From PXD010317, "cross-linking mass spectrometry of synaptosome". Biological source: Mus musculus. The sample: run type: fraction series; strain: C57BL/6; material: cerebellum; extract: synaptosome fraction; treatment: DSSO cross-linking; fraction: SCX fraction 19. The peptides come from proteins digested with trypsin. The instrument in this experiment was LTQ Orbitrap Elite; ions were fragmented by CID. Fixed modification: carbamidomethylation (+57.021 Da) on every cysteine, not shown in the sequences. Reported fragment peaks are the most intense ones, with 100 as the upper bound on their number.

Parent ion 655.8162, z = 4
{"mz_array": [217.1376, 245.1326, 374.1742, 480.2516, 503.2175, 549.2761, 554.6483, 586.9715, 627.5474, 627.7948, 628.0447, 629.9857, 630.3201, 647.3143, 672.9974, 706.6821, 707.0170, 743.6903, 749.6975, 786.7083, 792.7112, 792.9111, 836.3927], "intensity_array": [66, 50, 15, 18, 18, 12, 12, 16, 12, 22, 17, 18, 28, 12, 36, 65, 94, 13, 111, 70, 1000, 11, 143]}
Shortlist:
1) LMEETEELCLQREQREELER | fairly high
Error: +3.4 ppm; Bond coverage: 9 of 19; Protein match: Pleckstrin homology domain-containing family D member 1 (Plekhd1, B2RPU2); Species: Mus musculus; Measured neutral mass: 2619.236 Da; Order not fixed by the main ion series: C9-E13, Q14-R20
Annotation: {"217.1376": "a(2)", "245.1326": "b(2)", "374.1742": "b(3)", "480.2516": "y(7)^2", "503.2175": "b(4)", "549.2761": "y(12)^3", "586.9715": "y(13)^3", "627.5474": "y(19)^4", "627.7948": "y(19)^4+i", "628.0447": "y(19)^4+2i", "629.9857": "y(14)^3", "630.3201": "y(14)^3+i", "672.9974": "y(15)^3", "706.6821": "y(16)^3", "707.0170": "y(16)^3+i", "749.6975": "y(17)^3", "792.7112": "y(18)^3", "836.3927": "y(19)^3"}